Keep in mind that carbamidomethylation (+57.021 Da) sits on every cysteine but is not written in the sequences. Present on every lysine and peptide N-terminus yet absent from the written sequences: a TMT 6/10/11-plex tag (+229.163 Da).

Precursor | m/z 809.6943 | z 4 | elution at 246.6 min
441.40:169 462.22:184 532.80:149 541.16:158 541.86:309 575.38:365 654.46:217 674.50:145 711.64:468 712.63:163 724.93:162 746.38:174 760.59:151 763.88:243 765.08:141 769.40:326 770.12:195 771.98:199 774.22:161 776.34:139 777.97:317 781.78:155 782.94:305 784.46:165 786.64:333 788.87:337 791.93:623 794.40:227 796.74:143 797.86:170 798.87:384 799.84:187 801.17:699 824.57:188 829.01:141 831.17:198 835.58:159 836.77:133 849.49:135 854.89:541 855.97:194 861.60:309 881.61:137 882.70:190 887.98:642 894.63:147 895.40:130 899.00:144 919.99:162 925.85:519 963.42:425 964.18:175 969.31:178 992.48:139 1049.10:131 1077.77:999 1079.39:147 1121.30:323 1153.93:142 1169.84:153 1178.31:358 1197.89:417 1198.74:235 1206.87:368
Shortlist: {"VLVIGLGNSGCDIAAELSHVAQQVIISSR": 0.99}
Mods: only the fixed ones
Calculated mass: 3234.7597 Da
Cleavages seen: 14 of 28
Protein: Flavin-containing monooxygenase 3 (Fmo3, Q9EQ76)
Residues: 187-215
Stretches of unproven order: V1-I4, D12-I13, E16-A21, I26-R29
Interpreted peaks:
ion	m/z
y4	462.22
y5	575.38
b4	654.46
y6	674.50
b5	711.64
b5+i	712.63
b6	824.57
b15²⁺	835.58
y16²⁺	854.89
y25³⁺	861.60
b7	881.61
y18²⁺	969.31
y19²⁺	1049.10
y20²⁺	1077.77
y21²⁺	1121.30
b21²⁺	1153.93
y22²⁺	1178.31
y23²⁺	1206.87

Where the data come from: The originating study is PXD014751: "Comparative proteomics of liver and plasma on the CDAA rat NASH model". The sample comes from Rattus norvegicus. Conditions of this sample: strain: Han Wistar (RjHan:WI); time: 12 weeks on diet; diet: CDAA and CSAA animals mixed in one TMT plex. The digestion used trypsin. Instrument = Orbitrap Fusion Lumos; fragmentation = CID. Fragments were measured at unit resolution, so match them within 0.5 m/z.